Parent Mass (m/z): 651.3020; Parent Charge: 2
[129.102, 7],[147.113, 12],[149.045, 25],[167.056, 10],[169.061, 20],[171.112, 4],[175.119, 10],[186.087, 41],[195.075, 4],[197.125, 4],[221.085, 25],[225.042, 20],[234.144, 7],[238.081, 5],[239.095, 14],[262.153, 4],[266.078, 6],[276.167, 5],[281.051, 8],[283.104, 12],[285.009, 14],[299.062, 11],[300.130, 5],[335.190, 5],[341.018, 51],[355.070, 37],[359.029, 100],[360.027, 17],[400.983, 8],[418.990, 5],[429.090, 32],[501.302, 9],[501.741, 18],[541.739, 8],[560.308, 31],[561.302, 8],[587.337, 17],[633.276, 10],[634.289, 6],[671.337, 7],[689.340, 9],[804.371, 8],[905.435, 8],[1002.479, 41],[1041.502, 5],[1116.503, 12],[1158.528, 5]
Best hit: GQNPTDEPQTSK
Reliability: 99%
Other possibilities: none
Modified residues: none
Molecular formula: C52H84N16O23
Calculated mass: 1300.5895 Da
Error: -0.1 ppm
Matched intensity: 34%
Bonds covered: 9 of 11
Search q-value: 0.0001
Order taken from the database: G1-Q2, P8-Q9
Explained peaks:
mz,ion
129.102,y1-18
147.113,y1
169.061,b2-17
186.087,b2
234.144,y2
283.104,b3-17
300.130,b3
335.190,y3
501.741,y9^2
560.308,y5
671.337,y6-18
689.340,y6
804.371,y7
905.435,y8
1002.479,y9
1116.503,y10

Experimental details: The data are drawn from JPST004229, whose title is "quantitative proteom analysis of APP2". The sample is from Arabidopsis thaliana. The protease used was trypsin. These are HCD spectra acquired on Orbitrap Exploris 480.